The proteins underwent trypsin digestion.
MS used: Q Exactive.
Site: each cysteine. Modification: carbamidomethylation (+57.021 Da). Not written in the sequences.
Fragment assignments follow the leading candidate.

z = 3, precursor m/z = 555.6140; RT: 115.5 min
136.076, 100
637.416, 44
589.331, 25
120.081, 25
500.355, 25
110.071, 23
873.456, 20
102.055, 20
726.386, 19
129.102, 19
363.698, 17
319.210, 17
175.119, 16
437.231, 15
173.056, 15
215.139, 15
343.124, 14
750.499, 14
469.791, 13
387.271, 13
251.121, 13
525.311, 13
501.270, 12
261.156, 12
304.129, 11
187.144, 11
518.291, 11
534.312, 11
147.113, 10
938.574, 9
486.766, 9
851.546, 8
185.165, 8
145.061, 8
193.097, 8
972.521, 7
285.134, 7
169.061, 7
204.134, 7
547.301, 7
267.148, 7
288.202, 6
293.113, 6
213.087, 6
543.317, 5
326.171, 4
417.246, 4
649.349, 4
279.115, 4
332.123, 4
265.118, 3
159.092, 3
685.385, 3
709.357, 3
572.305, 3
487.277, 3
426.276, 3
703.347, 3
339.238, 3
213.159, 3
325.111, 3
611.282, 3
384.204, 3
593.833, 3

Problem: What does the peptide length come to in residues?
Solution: Number of residues: 16.

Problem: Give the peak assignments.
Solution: 102.055 a1+, 110.071 H immonium, 120.081 F immonium, 129.102 y1-H2O+, 136.076 Y immonium, 147.113 y1+, 169.061 b2-H2O+, 185.165 int. LV-CO, 187.144 int. TL-CO, 204.134 y2+, 213.159 int. LV, 215.139 int. TL, 261.156 y3+, 265.118 int. YE-CO, 285.134 int. FH, 293.113 int. YE, 332.123 b3-H2O+, 363.698 y8++, 384.204 int. VFH, 417.246 y5+, 437.231 y9++, 486.766 y10++, 501.270 y6-NH3+, 518.291 y6+, 572.305 y7-NH3+, 589.331 y7+, 593.833 y12++, 649.349 y13-H2O++, 709.357 y8-NH3+, 726.386 y8+, 873.456 y9+, 972.521 y10+

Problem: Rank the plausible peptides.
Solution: EGYETLVFHATGVGGK [0.99]